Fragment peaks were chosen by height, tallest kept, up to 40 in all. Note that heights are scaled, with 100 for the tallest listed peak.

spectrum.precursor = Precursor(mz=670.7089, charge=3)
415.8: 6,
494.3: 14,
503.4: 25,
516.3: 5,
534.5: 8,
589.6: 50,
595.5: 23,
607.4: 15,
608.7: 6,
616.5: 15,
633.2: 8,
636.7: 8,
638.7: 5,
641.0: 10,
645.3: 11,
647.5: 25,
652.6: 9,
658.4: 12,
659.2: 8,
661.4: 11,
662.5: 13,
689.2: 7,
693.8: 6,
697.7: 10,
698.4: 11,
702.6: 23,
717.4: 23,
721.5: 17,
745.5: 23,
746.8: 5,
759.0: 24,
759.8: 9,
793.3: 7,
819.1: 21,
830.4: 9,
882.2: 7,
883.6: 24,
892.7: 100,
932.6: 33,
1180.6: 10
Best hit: ILPGIIGEDSGQLTLDQLK 90%
Modified residues: none | Formula: C89H152N22O30 | Share of listed intensity explained: 57% | Bonds covered: 9 of 18 | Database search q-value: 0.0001 | Precursor neutral mass: 2009.105 Da | Order not shown by the fragments: P3-I5, G7-E8, D9-Q12, D16-L18
Annotated peaks:
415.8: 6 "y7++",
494.3: 14 "b5",
503.4: 25 "y4",
516.3: 5 "?",
534.5: 8 "?",
589.6: 50 "?",
595.5: 23 "?",
607.4: 15 "b6",
608.7: 6 "?",
616.5: 15 "?",
633.2: 8 "?",
636.7: 8 "?",
638.7: 5 "?",
641.0: 10 "?",
645.3: 11 "?",
647.5: 25 "b13++",
652.6: 9 "?",
658.4: 12 "?",
659.2: 8 "?",
661.4: 11 "?",
662.5: 13 "?",
689.2: 7 "?",
693.8: 6 "?",
697.7: 10 "?",
698.4: 11 "b14++",
702.6: 23 "y13++",
717.4: 23 "y6",
721.5: 17 "?",
745.5: 23 "b15-H2O++",
746.8: 5 "?",
759.0: 24 "y14++",
759.8: 9 "?",
793.3: 7 "b8",
819.1: 21 "?",
830.4: 9 "y7",
882.2: 7 "?",
883.6: 24 "y17-H2O++",
892.7: 100 "y17++",
932.6: 33 "b18++",
1180.6: 10 "b12"

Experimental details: The study covers Bathymodiolus thermophilus and Bathymodiolus azoricus. Sample conditions: material: gill tissue. Protease used: trypsin. The fragment scans are low resolution (about ±0.5 m/z).